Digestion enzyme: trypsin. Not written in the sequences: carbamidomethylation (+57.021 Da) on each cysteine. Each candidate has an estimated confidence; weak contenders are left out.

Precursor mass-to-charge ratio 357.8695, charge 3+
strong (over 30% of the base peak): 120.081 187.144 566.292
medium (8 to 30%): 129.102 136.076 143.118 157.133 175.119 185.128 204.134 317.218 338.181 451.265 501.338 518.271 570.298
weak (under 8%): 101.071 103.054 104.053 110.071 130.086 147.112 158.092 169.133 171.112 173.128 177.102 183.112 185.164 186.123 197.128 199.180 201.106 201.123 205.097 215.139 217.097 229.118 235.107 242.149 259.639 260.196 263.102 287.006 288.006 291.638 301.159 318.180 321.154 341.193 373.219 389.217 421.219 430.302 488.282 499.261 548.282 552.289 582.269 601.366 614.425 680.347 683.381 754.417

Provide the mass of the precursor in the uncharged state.
The calculation (m/z − 1.00728) × 3 returns 1070.587 Da.

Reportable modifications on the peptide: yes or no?
No, none.

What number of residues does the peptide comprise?
Number of residues: 11.

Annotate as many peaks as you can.
147.112: y1 +K, 204.134: y2 +G, 341.193: y3 +H, 499.261: y5 +GT, 570.298: y6 +A, 683.381: y7 +I, 754.417: y8 +A, 205.097: b2 +FG, 318.180: b3 +I, 389.217: b4 +A, 129.102: y1-H2O, 130.086: y1-NH3, 186.123: y2-H2O, 552.289: y6-H2O, 177.102: a2, 242.149: internal-GIA, 110.071: Imm-H, 120.081: Imm-F

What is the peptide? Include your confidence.
FGIAIAGTHGK
Confidence: 99%

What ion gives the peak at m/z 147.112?
m/z: 147.112 | Ion: y1 | Description: the last residue (K), charge 1+

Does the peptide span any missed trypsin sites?
It has none.

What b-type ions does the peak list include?
b2, b3 and b4.

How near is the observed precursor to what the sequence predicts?
Theoretical m/z = 357.8697, thus error = -0.6 ppm.